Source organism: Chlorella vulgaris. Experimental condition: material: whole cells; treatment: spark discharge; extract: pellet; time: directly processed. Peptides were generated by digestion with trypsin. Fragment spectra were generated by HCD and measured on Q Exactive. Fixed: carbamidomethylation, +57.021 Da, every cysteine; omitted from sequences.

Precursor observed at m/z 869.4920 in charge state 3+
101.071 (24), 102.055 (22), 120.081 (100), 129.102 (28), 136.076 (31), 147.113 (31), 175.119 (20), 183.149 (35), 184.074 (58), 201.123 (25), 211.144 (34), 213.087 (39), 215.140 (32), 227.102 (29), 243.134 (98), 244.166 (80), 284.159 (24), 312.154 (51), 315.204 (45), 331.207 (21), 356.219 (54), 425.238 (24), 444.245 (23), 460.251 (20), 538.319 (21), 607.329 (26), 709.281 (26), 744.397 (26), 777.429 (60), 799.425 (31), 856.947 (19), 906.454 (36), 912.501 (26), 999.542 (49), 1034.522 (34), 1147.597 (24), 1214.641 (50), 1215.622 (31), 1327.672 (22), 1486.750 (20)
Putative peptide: LELLSTVVPDVLLSQSLQQVEAPK
Estimated confidence: fairly confident
Could also be: none in contention
Mods: none | Monoisotopic mass: 2605.4578 Da | Error: -1.4 ppm | Share of listed intensity explained: 48% | Bond coverage: 10 of 23 | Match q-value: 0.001 | Protein's organism: Chlorella vulgaris | Order taken from the database: L1-E2, L4-L13, S14-Q15, Q18-V20
Fragment ions: 101.071 Imm-Q, 102.055 Imm-E, 129.102 y1-H2O+, 147.113 y1+, 215.140 a2+, 243.134 b2+, 244.166 y2+, 312.154 internal VPD, 315.204 y3+, 356.219 b3+, 425.238 internal PDVL, 444.245 y4+, 538.319 b5-H2O+, 799.425 y7+, 912.501 y8+, 999.542 y9+, 1214.641 y11+